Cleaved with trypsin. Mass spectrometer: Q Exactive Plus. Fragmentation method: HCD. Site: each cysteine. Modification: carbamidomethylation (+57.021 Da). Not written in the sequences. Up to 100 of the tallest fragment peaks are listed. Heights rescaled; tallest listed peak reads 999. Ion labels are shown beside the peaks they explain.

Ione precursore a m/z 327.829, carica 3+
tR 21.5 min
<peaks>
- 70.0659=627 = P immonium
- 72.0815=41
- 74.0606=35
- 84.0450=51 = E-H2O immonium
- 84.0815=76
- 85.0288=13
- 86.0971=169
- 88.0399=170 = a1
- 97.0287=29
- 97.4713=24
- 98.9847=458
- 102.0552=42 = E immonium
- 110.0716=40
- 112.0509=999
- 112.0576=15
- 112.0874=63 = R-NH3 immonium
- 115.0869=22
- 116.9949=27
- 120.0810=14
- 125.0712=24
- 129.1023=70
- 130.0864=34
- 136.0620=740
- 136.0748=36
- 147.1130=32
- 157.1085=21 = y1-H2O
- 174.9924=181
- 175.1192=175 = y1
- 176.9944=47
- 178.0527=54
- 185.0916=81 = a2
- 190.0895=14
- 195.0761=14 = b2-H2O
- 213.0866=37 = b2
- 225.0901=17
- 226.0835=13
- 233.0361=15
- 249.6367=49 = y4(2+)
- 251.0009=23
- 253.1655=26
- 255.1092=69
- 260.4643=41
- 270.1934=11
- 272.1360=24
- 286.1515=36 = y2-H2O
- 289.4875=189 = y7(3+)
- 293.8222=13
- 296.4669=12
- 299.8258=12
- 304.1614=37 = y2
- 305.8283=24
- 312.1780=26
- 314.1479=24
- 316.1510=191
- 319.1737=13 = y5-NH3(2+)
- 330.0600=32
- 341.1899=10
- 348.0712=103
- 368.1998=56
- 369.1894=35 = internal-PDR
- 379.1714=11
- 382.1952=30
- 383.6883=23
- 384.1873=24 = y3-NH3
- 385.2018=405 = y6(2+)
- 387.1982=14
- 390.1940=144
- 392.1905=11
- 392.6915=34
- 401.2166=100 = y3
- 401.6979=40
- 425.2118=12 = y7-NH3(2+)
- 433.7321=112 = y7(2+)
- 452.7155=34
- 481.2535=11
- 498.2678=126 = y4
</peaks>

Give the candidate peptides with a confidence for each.
DPDRPPER, firm, 99%